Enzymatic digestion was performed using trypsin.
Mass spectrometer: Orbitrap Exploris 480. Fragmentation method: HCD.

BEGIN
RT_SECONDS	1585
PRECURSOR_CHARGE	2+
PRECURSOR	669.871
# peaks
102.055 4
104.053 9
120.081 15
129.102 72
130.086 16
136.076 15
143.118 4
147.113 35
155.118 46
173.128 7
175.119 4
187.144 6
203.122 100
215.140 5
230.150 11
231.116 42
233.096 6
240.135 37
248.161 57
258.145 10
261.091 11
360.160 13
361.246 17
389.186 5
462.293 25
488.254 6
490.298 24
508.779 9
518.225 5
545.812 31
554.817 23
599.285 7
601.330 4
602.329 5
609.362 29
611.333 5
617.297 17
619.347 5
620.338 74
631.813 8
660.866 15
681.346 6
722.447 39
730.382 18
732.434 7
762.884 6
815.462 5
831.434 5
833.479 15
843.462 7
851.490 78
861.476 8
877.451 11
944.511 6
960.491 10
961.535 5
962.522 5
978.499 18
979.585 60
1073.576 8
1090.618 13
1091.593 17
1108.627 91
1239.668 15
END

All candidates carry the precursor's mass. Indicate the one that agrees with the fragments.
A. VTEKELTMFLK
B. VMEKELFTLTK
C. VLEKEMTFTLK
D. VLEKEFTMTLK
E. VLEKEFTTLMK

VMEKELFTLTK, option B. Number of matched b and y ions: 3 for A, 21 for B, 8 for C, 5 for D and 3 for E.

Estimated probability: 99%
Assignments: 147.113 (y1), 248.161 (y2), 361.246 (y3), 462.293 (y4), 609.362 (y5), 722.447 (y6), 851.490 (y7), 979.585 (y8), 490.298 (y8^2+), 1108.627 (y9), 554.817 (y9^2+), 1239.668 (y10), 620.338 (y10^2+), 231.116 (b2), 360.160 (b3), 488.254 (b4), 617.297 (b5), 730.382 (b6), 877.451 (b7), 978.499 (b8), 1091.593 (b9), 129.102 (y1-H2O), 130.086 (y1-NH3), 230.150 (y2-H2O), 833.479 (y7-H2O), 1090.618 (y9-H2O), 545.812 (y9-H2O^2+), 611.333 (y10-H2O^2+), 599.285 (b5-H2O), 960.491 (b8-H2O), 1073.576 (b9-H2O), 203.122 (a2), 660.866 (precursor-H2O^2+), 187.144 (internal TL-CO), 215.140 (internal TL), 233.096 (internal ME-CO), 240.135 (internal EK-H2O), 258.145 (internal EK), 261.091 (internal ME), 389.186 (internal MEK), 102.055 (immonium E), 104.053 (immonium M), 120.081 (immonium F)